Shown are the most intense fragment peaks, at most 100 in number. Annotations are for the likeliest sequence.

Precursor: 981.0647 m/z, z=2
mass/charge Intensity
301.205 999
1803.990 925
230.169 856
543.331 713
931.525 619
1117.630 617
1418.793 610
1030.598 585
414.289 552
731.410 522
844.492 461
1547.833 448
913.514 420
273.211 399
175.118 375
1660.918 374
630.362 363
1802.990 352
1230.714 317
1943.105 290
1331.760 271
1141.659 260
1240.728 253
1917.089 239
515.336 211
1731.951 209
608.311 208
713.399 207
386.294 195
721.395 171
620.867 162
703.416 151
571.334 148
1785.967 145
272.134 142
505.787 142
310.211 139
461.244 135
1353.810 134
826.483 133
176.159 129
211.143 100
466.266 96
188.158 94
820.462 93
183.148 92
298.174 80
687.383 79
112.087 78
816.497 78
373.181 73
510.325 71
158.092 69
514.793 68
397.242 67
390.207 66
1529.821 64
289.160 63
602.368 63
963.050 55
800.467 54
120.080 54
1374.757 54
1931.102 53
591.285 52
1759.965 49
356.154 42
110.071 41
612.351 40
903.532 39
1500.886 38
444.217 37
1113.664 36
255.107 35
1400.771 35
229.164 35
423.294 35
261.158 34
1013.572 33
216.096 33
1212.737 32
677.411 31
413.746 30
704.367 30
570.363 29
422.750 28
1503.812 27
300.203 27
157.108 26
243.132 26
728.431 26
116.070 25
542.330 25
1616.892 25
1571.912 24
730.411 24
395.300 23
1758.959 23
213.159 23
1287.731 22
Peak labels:
m/z 112.087: Imm-R-NH3
m/z 120.080: Imm-F
m/z 157.108: y1-H2O
m/z 158.092: y1-NH3
m/z 175.118: y1
m/z 183.148: PI-CO internal
m/z 211.143: PI internal
m/z 213.159: IV internal
m/z 216.096: TN internal
m/z 230.169: tag ion
m/z 243.132: LE internal
m/z 261.158: IF internal
m/z 272.134: y2-NH3
m/z 273.211: a1
m/z 289.160: y2
m/z 298.174: ISP internal
m/z 301.205: b1
m/z 310.211: PIV internal
m/z 373.181: y3-NH3
m/z 386.294: a2
m/z 390.207: y3
m/z 397.242: SPIV internal
m/z 414.289: b2
m/z 423.294: PIVI internal
m/z 444.217: y4-NH3
m/z 461.244: y4
m/z 515.336: a3
m/z 543.331: b3
m/z 570.363: PIVIF internal
m/z 591.285: y5-NH3
m/z 602.368: a4
m/z 608.311: y5
m/z 612.351: b4-H2O
m/z 630.362: b4
m/z 703.416: a5
m/z 704.367: y6-NH3
m/z 713.399: b5-H2O
m/z 721.395: y6
m/z 731.410: b5
m/z 816.497: a6
m/z 820.462: y7
m/z 826.483: b6-H2O
m/z 844.492: b6
m/z 903.532: a7
m/z 913.514: b7-H2O
m/z 931.525: b7
m/z 1013.572: y9-NH3
m/z 1030.598: y9
m/z 1113.664: a9
m/z 1117.630: y10
m/z 1141.659: b9
m/z 1212.737: a10
m/z 1230.714: y11
m/z 1240.728: b10
m/z 1331.760: y12
m/z 1353.810: b11
m/z 1400.771: y13-H2O
m/z 1418.793: y13
m/z 1500.886: b12
m/z 1529.821: y14-H2O
m/z 1547.833: y14
m/z 1571.912: b13
m/z 1660.918: y15
Proposed sequence: (+229.16)-ALESTISPIVIFATNR
Confidence: 99%
Mods: a TMT 6/10/11-plex tag on the N-terminus
Calculated monoisotopic mass: 1960.1196 Da
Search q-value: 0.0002
Species: Nematostella vectensis
Observed mass: 1960.115 Da

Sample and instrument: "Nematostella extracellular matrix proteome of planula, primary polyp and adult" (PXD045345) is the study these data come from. Sample source (organism): Nematostella vectensis. Conditions of this sample: material: decellularized mesoglea (extracellular matrix). Peptides were generated by digestion with trypsin. For these measurements the instrument was Q Exactive.